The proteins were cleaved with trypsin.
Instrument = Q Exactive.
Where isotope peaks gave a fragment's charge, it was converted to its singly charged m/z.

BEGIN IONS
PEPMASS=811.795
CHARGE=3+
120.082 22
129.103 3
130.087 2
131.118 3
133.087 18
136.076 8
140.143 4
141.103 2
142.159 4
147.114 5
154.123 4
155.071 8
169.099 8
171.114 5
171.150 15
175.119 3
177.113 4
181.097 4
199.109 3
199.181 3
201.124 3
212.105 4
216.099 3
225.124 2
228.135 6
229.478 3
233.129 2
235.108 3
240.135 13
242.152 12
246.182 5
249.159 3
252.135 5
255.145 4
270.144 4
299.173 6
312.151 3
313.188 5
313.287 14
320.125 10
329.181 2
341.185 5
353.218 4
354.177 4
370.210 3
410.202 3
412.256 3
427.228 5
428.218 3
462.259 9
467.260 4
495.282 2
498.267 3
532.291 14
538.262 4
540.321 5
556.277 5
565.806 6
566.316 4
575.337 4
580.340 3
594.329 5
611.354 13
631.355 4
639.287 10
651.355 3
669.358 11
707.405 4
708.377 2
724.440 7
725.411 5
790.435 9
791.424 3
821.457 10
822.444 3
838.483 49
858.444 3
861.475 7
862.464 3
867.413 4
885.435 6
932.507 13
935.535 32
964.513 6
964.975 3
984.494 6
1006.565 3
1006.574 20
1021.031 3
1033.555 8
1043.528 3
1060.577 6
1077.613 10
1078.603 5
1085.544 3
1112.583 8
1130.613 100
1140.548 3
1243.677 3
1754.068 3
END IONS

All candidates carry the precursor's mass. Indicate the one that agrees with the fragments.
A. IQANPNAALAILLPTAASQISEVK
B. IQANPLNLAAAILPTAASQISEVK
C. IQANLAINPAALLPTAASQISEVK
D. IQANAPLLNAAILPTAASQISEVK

IQANLAINPAALLPTAASQISEVK, listed as C.

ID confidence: secure
Ion assignments: 147.114 = y1, 246.182 = y2, 462.259 = y4, 575.337 = y5, 790.435 = y7, 861.475 = y8, 932.507 = y9, 1033.555 = y10, 1130.613 = y11, 565.806 = y11 2+, 1243.677 = y12, 242.152 = b2, 313.188 = b3, 427.228 = b4, 540.321 = b5, 611.354 = b6, 724.440 = b7, 838.483 = b8, 935.535 = b9, 1006.565 = b10, 1077.613 = b11, 129.103 = y1-H2O, 130.087 = y1-NH3, 1112.583 = y11-H2O, 225.124 = b2-NH3, 410.202 = b4-NH3, 594.329 = b6-NH3, 707.405 = b7-NH3, 821.457 = b8-NH3, 1060.577 = b11-NH3, 141.103 = int(PA-CO), 169.099 = int(PA), 171.114 = int(PT-CO), 181.097 = int(PT-H2O), 199.109 = int(PT), 201.124 = int(IS), 212.105 = int(NP), 216.099 = int(SQ), 228.135 = int(NL), 240.135 = int(PAA), 252.135 = int(PTA-H2O), 270.144 = int(PTA), 299.173 = int(ANL), 329.181 = int(SQI), 341.185 = int(PTAA), 353.218 = int(PAAL), 354.177 = int(NPAA), 370.210 = int(ANLA), 412.256 = int(NLAI), 428.218 = int(PTAAS), 556.277 = int(PTAASQ)